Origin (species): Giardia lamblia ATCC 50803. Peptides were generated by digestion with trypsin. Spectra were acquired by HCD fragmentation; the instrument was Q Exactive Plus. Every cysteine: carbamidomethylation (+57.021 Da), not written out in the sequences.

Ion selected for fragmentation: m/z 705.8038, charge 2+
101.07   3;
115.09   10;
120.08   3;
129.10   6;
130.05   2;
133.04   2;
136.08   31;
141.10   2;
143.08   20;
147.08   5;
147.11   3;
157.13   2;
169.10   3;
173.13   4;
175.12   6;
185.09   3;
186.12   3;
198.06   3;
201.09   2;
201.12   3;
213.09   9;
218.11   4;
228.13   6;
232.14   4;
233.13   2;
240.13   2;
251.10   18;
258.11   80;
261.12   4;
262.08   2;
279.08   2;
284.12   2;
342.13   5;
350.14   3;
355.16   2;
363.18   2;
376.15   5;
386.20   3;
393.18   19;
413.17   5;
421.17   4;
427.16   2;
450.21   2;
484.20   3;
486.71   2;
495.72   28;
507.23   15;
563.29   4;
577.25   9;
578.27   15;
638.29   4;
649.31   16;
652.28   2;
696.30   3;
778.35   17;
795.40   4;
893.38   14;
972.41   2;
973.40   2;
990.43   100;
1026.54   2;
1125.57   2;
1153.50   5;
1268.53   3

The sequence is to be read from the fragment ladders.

Precursor m/z 705.8038, charge 2+, neutral mass 1409.593 Da.

In the y series, reading runs from the C-terminus and begins at water plus a proton (19.018):
y1 175.12: +156.10 = R
y2 232.14: +57.02 = G
y3 363.18: +131.04 = M
y4 450.21: +87.03 = S
y5 507.23: +57.02 = G
y6 578.27: +71.04 = A
y7 649.31: +71.04 = A
y8 778.35: +129.04 = E
y9 893.38: +115.03 = D
y10 990.43: +97.05 = P
y11 1153.50: +163.07 = Y
y12 1268.53: +115.03 = D
MH+ - last y ion: 142.07 = tentatively A + A

Series: b; read from: N-terminus; start: a proton (1.007):
b2 143.08: +142.07 = tentatively A + A
b3 258.11: +115.03 = D
b4 421.17: +163.06 = Y

Combined: <142.07>DYPDEAAGSMGR. These steps give only the mass of each gap.

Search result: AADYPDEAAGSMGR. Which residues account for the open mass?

- AA: calculated 142.074, observed 142.07
The whole peptide comes to 1409.588 Da, against 1409.593 measured.

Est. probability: 99%
Fragment matches: y10 990.43, b3 258.11, Imm-Y 136.08, y10++ 495.72, b2 143.08, a4 393.18, y8 778.35, y7 649.31, y6 578.27, y5 507.23, y9 893.38, a2 115.09, PD internal 213.09, y11++ 577.25, y1 175.12, PDE internal 342.13, y11 1153.50, PDEA internal 413.17, DYP internal 376.15, YP internal 261.12, b4 421.17, y2 232.14, PD-CO internal 185.09, y12 1268.53, PDEAA internal 484.20, ADY internal 350.14, y4 450.21, y3 363.18, EA internal 201.09, y10-H2O++ 486.71, y10-NH3 973.40, YP-CO internal 233.13, y10-H2O 972.41